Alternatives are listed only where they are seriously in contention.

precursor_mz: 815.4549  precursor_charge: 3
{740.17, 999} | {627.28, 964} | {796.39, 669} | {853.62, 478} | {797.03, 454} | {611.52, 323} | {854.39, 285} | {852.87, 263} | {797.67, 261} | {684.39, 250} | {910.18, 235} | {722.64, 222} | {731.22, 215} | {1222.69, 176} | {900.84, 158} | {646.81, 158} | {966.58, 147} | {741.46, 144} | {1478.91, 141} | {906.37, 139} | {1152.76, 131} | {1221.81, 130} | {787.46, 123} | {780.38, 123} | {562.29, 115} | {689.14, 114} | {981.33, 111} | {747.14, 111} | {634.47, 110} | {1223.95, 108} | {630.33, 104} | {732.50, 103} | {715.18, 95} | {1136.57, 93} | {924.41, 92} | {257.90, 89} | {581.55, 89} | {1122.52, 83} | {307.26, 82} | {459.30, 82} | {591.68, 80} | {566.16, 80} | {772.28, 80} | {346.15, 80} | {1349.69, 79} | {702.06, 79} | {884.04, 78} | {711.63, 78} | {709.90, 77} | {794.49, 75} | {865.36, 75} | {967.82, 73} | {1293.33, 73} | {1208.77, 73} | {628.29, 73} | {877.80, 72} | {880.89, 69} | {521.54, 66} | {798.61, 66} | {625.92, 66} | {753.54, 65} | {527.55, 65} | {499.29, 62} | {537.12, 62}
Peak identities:
459.30 → y3 +FHR
627.28 → y5 +PA
853.62 → y7 +II
966.58 → y8 +L
1152.76 → y10 +GE
1223.95 → y11 +A
702.06 → y19^3
1122.52 → b10
562.29 → b10^2
1221.81 → b11 +V
611.52 → b11^2
646.81 → b12^2 +A
1349.69 → b13 +G
1478.91 → b14 +E
740.17 → b14^2
796.39 → b15^2 +L
852.87 → b16^2 +I
722.64 → y6-18
731.22 → b14-18^2
787.46 → b15-18^2
900.84 → b17-18^2
628.29 → y5 M+1
Best candidate: QNVRPIGEDIVAGELIIPAFHR 0.90
PTMs: none | Elemental formula: C110H178N32O31 | Error: +3.8 ppm | Intensity explained: 55% | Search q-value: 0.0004 | Measured neutral mass: 2443.343 Da | Residues the ladder does not order: Q1-V3, R4-I10, P18-A19, F20-R22

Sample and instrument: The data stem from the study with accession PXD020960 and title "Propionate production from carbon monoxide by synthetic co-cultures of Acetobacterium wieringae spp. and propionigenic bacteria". The study's record names Acetobacterium wieringae and Anaerotignum neopropionicum DSM 3847. Sample details: strain: Acetobacterium wieringae strain JM + Anaerotignum neopropionicum DSM 3847; material: cell pellet; treatment: carbon monoxide with 20 mM acetate; medium: basal medium with 1 mM formate, 0.1 g/L yeast extract, 20 mM acetate, CO/N2/CO2 (50:30:20) headspace; time: day 4; extract: SDS lysate, in-gel trypsin digest; fraction: gel slice 2. The sample was digested using trypsin. The instrument in this experiment was LTQ Orbitrap; ions were fragmented by CID. Low-resolution MS/MS; allow 0.5 m/z on fragment masses.